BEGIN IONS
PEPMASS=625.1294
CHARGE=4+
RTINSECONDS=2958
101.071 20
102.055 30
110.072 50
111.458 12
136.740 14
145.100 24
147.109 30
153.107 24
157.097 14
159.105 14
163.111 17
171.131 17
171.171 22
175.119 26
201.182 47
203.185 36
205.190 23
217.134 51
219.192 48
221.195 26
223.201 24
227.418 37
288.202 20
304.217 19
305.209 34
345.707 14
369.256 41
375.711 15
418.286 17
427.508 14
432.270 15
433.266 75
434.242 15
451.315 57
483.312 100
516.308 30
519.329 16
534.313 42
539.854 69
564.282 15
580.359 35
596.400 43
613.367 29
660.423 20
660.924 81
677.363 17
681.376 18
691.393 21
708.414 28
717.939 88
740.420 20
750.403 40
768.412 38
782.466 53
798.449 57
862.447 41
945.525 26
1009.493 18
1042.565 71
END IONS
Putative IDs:
1) [+304.2054]-K[+304.2054]VEILENEIIQEK[+304.2054] (confidence 99%)
Precursor mass error: -1.8 ppm; Backbone bonds with an ion: 10 of 12; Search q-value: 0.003; Residues the ladder does not order: V2-E3
Fragment annotation: 101.071 is imm(Q) | 102.055 is imm(E) | 305.209 is whole tag | 345.707 is y3-H2O++ | 369.256 is b1++ | 451.315 is y1+ | 483.312 is b3++ | 539.854 is b4++ | 580.359 is y2+ | 596.400 is b5++ | 660.924 is b6++ | 691.393 is y3-NH3+ | 708.414 is y3+ | 717.939 is b7++ | 782.466 is b8++

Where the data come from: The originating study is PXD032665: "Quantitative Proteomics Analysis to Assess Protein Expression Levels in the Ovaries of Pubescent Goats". Organism of origin: Capra hircus. The sample: strain: Anhui white goat; material: ovary; itraq mix: prepubertal and pubertal ovaries. Proteolysis was carried out with trypsin. Spectra were acquired on Q Exactive HF.